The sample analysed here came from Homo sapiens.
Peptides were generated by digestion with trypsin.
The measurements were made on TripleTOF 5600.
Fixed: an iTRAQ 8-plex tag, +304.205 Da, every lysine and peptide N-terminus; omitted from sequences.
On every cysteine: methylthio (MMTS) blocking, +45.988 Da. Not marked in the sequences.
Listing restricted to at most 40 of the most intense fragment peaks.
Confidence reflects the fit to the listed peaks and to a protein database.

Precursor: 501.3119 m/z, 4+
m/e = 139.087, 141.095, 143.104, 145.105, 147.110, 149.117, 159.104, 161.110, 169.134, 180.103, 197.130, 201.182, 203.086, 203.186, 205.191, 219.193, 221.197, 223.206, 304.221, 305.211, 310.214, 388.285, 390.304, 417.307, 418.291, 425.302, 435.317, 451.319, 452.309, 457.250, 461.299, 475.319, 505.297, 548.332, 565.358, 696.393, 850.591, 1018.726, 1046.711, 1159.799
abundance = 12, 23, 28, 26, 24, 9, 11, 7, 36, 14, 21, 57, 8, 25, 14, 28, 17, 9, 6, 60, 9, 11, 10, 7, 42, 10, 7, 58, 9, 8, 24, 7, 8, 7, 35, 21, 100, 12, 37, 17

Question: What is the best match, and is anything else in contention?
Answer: IKPVLM[Oxidation]MNK 95%

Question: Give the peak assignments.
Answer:
mz,ion
451.32,y1
565.36,y2
696.39,y3
418.29,b1
850.59,b2
1046.71,b4
1159.80,b5
548.33,y2-NH3
390.30,a1
305.21,cleaved tag

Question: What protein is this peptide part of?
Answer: Elongation factor 2 (EEF2, P13639), residues 151 to 159.

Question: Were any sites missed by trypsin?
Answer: Missed cleavages: none.

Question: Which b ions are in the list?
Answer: b1, b2, b4 and b5.